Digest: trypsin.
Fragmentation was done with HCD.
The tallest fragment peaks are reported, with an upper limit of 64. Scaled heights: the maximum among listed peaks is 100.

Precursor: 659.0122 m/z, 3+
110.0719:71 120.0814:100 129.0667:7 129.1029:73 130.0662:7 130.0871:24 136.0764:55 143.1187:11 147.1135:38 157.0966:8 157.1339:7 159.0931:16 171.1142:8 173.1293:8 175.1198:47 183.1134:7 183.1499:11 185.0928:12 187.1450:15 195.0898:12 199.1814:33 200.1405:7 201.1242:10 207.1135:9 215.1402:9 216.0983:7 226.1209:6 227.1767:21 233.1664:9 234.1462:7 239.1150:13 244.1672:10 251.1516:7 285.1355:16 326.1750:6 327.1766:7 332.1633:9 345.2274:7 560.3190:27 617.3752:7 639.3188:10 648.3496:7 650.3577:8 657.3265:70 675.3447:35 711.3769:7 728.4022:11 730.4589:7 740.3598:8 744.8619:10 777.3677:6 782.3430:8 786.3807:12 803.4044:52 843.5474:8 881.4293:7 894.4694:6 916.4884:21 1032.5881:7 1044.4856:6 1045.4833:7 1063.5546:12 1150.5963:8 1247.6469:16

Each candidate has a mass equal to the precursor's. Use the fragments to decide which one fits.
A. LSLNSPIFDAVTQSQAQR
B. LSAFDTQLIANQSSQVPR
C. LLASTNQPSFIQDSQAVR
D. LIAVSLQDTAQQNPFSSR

Best fit: C

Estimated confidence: 99%
Labelled peaks:
120.0814	imm F
143.1187	internal-AV-CO
157.0966	internal-PS-CO
171.1142	internal-AV
175.1198	y1
185.0928	internal-PS
199.1814	a2
216.0983	internal-TN
226.1209	internal-QP
227.1767	b2
332.1633	internal-PSF
345.2274	y3
560.3190	y5
675.3447	y6
711.3769	b7-NH3
728.4022	b7
786.3807	y7-NH3
803.4044	y7
894.4694	b9-H2O
916.4884	y8
1063.5546	y9
1150.5963	y10
1247.6469	y11